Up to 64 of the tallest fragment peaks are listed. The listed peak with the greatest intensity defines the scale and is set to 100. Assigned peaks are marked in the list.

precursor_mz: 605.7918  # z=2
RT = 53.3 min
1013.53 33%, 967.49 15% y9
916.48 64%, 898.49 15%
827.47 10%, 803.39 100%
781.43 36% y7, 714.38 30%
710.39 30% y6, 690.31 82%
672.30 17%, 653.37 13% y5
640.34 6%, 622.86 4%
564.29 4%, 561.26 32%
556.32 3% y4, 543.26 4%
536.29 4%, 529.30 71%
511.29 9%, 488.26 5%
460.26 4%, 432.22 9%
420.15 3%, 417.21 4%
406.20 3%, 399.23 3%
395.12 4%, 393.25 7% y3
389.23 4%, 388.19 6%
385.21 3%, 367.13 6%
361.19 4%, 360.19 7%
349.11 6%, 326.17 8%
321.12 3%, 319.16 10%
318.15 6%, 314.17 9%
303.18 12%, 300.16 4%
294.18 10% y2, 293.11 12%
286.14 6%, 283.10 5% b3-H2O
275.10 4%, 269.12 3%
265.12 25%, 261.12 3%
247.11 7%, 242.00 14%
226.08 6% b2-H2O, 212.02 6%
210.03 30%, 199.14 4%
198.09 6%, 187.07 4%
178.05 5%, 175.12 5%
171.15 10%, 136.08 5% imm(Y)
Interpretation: ENGEAGPYVFK - 90%
Chemical formula: C55H79N13O18
Monoisotopic mass: 1209.5666 Da
Error: +2.0 ppm
Explained intensity: 15%
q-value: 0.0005
Protein match: Long-chain-fatty-acid--CoA ligase (CHLRE_13g566650v5, A0A2K3CZB0)
Protein positions: 71-81
Measured neutral mass: 1209.569 Da
Order not shown by the fragments: E1-N2, G3-E4, F10-K11
Another precursor seems to contribute: EYLLEEEQR (2+), giving 175.12 y1; 293.11 b2; 303.18 y2; 406.20 b3; 432.22 y3; 561.26 y4; 690.31 y5; 803.39 y6; 916.48 y7

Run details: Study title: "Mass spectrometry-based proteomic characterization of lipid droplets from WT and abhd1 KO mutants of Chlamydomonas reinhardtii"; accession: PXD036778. The material is from Chlamydomonas reinhardtii. Protease for the digest: trypsin. MS used: Q Exactive HF.